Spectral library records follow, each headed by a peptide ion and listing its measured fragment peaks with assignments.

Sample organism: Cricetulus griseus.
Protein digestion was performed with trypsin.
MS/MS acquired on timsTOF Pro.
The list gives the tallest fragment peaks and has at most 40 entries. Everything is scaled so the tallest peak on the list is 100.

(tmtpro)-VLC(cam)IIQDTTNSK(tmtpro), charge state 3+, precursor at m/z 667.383
110.072: 12%
136.078: 18%
141.091: 7%
171.076: 7%
181.064: 4%
237.116: 5%
239.156: 7%
251.250: 66%
255.253: 72%
257.258: 82%
259.263: 100%
261.270: 79%
263.278: 78%
265.085: 9%
265.283: 76%
277.201: 4%
309.196: 4%
313.148: 5%
317.180: 7%
404.283: 13% (b1)
433.279: 5%
440.283: 4%
451.318: 9% (y1)
517.366: 12% (b2)
538.348: 8% (y2)
565.361: 4%
586.386: 7%
646.391: 6%
649.406: 8% (a3)
652.398: 11% (y3)
659.440: 9%
677.395: 36% (b3)
699.470: 6%
725.396: 7%
753.439: 8% (y4)
762.483: 10% (a4)
773.481: 22%
790.478: 26% (b4)
903.545: 8%
1161.728: 5%
Conf.: 99%